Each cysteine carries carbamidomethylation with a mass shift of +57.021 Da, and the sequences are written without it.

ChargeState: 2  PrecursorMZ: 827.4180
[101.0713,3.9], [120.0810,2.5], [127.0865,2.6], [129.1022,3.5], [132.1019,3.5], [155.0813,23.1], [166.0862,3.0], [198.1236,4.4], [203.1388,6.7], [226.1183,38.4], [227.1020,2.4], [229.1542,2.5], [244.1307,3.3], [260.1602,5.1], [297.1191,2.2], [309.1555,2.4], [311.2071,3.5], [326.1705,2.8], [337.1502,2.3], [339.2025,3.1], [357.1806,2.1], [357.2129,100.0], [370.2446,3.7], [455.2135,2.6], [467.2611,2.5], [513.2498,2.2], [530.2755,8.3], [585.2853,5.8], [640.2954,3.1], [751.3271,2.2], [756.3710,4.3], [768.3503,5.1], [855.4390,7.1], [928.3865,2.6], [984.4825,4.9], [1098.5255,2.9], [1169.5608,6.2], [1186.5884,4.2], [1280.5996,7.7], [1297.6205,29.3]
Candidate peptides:
- KQICPEVENAQPGAL, probability 99%
Modifications: only the fixed ones
Formula: C70H116N20O24S
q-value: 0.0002
Species: Homo sapiens
Residues the ladder does not order: K1-I3, P5-E6
Peak labels:
m/z 101.07: Imm-Q
m/z 127.09: internal PG-CO
m/z 132.10: y1
m/z 155.08: internal PG
m/z 198.12: internal QP-CO
m/z 203.14: y2
m/z 226.12: internal QP
m/z 227.10: internal PE
m/z 260.16: y3
m/z 326.17: internal PEV
m/z 339.20: y4-H2O
m/z 357.21: y4
m/z 370.24: b3
m/z 455.21: internal PEVE
m/z 513.25: b4-NH3
m/z 530.28: b4
m/z 585.29: b10++
m/z 640.30: internal PEVENA
m/z 756.37: b6
m/z 855.44: b7
m/z 984.48: b8
m/z 1098.53: b9
m/z 1169.56: b10
m/z 1280.60: b11-NH3
m/z 1297.62: b11

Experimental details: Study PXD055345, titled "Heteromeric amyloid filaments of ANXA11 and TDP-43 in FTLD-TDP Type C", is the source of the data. Sample: Homo sapiens. Experimental condition: material: prefrontal cortex, sarkosyl-insoluble filament extract; clinical group: FTLD-TDP type C; extract: sarkosyl-insoluble, chymotrypsin digest; fraction: 1. The proteins had been digested by chymotrypsin. Instrument used: Q Exactive Plus. Fragmentation used: HCD.